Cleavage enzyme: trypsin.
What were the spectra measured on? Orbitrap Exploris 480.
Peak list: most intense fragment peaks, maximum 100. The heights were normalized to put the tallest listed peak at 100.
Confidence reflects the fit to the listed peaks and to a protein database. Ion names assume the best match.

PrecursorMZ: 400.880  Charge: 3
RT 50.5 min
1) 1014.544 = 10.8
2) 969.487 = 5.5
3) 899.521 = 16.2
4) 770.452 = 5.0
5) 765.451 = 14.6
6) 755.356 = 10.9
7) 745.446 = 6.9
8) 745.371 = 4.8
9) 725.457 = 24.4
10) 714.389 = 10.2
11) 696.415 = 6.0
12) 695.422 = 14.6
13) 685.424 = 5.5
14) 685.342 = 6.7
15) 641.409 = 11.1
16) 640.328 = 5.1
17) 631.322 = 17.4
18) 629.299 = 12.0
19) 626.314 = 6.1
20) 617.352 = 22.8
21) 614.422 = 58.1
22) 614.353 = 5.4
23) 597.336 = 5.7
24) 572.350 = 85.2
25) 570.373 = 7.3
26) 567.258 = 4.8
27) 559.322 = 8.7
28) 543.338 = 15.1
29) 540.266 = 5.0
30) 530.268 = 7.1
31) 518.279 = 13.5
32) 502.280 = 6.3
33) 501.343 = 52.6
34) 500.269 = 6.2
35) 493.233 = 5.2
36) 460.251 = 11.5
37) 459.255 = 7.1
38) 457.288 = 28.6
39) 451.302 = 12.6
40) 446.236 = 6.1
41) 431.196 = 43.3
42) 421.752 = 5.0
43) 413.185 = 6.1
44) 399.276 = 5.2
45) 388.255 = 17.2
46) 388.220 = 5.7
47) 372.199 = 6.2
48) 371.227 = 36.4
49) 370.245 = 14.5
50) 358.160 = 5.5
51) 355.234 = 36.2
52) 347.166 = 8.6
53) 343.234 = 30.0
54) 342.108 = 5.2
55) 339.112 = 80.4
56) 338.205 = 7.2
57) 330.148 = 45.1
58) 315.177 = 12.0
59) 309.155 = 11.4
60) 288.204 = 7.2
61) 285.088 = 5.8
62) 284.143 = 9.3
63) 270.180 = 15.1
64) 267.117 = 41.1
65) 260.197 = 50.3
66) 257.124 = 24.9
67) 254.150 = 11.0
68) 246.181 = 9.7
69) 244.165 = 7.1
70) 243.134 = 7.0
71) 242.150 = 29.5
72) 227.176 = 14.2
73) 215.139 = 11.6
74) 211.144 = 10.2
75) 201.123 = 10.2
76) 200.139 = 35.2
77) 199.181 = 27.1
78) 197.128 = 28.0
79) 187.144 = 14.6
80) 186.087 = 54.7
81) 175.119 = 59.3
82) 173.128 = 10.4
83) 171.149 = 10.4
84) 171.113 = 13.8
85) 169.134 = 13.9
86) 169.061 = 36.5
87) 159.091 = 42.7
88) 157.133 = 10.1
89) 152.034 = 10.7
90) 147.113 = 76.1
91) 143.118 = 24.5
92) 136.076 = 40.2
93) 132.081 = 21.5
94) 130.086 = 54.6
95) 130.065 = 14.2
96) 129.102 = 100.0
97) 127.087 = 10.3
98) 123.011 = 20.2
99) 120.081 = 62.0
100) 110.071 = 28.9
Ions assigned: 147.113: y1, 260.197: y2, 518.279: y4, 617.352: y5, 745.446: y6, 421.752: y7++, 899.521: y8, 1014.544: y9, 129.102: y1-H2O, 130.086: y1-NH3, 371.227: y3-H2O, 500.269: y4-H2O, 567.258: b5-NH3, 159.091: imm(W)
Proposed peptide: WDGPKVEELK
Probability: 0.99
PTMs: none
Calculated mass: 1199.6186 Da
Share of listed intensity explained: 22%
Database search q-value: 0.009
Neutral mass: 1199.618 Da